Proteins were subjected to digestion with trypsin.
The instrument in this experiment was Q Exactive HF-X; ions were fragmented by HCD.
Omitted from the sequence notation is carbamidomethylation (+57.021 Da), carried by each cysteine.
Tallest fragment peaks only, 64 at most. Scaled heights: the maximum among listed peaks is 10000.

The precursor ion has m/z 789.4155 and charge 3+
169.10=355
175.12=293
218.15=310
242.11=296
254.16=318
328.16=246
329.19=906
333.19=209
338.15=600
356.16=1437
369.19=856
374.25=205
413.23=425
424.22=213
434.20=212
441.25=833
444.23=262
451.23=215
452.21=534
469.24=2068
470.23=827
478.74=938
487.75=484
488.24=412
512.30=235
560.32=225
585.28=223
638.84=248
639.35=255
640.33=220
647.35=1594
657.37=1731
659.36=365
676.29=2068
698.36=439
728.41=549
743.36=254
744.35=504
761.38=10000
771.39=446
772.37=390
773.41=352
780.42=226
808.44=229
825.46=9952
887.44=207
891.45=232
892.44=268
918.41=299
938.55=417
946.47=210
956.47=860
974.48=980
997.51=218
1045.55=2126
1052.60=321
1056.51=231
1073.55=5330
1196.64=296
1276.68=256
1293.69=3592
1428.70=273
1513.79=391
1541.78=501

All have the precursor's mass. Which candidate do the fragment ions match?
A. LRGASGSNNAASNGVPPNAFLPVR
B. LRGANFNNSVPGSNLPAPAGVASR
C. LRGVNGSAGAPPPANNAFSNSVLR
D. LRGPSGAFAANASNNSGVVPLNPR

B, i.e. LRGANFNNSVPGSNLPAPAGVASR. Matched b and y ions by option: 1 for A, 24 for B, 1 for C and 5 for D.

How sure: near certain
Annotated peaks:
  169.10 PA internal
  175.12 y1
  242.11 PGS internal
  329.19 y7^2
  333.19 y3
  356.16 PGSN internal
  413.23 y9^2
  444.23 b8^2
  469.24 PGSNL internal
  478.74 b9-H2O^2
  487.75 b9^2
  512.30 b5
  560.32 y6
  638.84 y14-NH3^2
  647.35 y14^2
  657.37 y7
  659.36 b6
  728.41 y8
  771.39 b15^2
  773.41 b7
  808.44 y9-NH3
  825.46 y9
  887.44 b8
  938.55 y10
  956.47 b9-H2O
  974.48 b9
  1045.55 a10
  1052.60 y11
  1073.55 b10
  1196.64 y13
  1276.68 y14-NH3
  1293.69 y14
  1428.70 b14
  1513.79 a15
  1541.78 b15